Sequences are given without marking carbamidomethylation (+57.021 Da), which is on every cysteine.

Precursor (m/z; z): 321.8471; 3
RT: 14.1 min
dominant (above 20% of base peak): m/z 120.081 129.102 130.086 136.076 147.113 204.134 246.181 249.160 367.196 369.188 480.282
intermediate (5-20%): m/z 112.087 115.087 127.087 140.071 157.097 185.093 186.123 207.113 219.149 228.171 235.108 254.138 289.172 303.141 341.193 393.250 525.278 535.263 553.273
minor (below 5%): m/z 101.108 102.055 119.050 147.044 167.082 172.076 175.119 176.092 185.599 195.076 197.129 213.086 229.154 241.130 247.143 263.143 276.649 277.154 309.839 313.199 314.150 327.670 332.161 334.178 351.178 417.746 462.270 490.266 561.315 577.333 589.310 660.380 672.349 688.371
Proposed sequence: ETRPSFVK, firm, 99%
Modifications: none; Elemental formula: C43H70N12O13; Theoretical neutral mass: 962.5185 Da; Explained intensity: 65%; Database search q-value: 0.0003; Residues the ladder does not order: T2-R3
Marked peaks:
  147.113 y1
  246.181 y2
  393.250 y3
  197.129 y3^2+
  480.282 y4
  577.333 y5
  289.172 y5^2+
  417.746 y7^2+
  129.102 y1-H2O
  130.086 y1-NH3
  228.171 y2-H2O
  229.154 y2-NH3
  462.270 y4-H2O
  213.086 b2-H2O
  369.188 b3-H2O
  553.273 b5-H2O
  102.055 a1
  157.097 internal PS-CO
  167.082 internal PS-H2O
  185.093 internal PS
  207.113 internal SF-CO
  219.149 internal FV-CO
  235.108 internal SF
  247.143 internal FV
  314.150 internal PSF-H2O
  332.161 internal PSF
  334.178 internal SFV
  341.193 internal RPS
  101.108 immonium K
  112.087 immonium R-NH3
  120.081 immonium F

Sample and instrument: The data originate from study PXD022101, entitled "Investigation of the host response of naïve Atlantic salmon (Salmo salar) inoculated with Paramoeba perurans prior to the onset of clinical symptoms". Organism of origin: Salmo salar. Conditions of this sample: material: blood serum. Enzyme: trypsin. Instrument and fragmentation method: Q Exactive, HCD.